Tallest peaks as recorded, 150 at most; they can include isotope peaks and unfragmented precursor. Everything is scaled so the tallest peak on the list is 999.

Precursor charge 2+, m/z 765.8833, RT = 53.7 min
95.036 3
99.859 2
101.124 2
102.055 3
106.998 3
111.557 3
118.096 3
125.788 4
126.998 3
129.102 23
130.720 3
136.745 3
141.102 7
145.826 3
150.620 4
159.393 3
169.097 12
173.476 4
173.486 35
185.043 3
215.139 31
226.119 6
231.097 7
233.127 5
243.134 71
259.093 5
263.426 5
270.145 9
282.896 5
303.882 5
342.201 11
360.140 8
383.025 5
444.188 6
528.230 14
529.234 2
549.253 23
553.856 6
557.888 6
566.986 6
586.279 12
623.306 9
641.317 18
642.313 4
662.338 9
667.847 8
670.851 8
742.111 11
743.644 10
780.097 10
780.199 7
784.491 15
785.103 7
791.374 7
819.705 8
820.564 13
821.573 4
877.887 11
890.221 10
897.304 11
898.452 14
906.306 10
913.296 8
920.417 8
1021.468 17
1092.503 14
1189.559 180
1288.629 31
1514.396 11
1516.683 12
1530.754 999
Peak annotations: 549.253 y5; 662.338 y6; 791.374 y7; 920.417 y8; 1021.468 y9; 1092.503 y10; 1189.559 y11; 1288.629 y12; 243.134 b2; 342.201 b3; 670.851 b12 2+; 586.279 y11-H2O 2+; 215.139 a2; 1530.754 precursor; 270.145 PAT internal; 360.140 TEE internal; 528.230 PATEE internal; 641.317 PATEEI internal; 102.055 immonium E; 529.234 PATEE internal isotope
Proposed sequence: LEVPATEEIKETDG [0.90]
Chemical formula: C65H107N15O27
Share of listed intensity explained: 79%
From protein: General transcription factor II-I (GTF2I, P78347)
Position in protein: 973-986
Order not shown by the fragments: L1-E2, K10-T12, D13-G14

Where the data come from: Species sampled: Homo sapiens. Conditions of this sample: run type: fraction series; strain: SK-N-MC expressing HLA-A*02:01; material: cells; health: Ewing sarcoma; treatment: untreated; extract: HLA class I peptides (bb7.2 immunoprecipitation); fraction: 6. The workflow contained no protease digestion step. Which instrument? Orbitrap Fusion.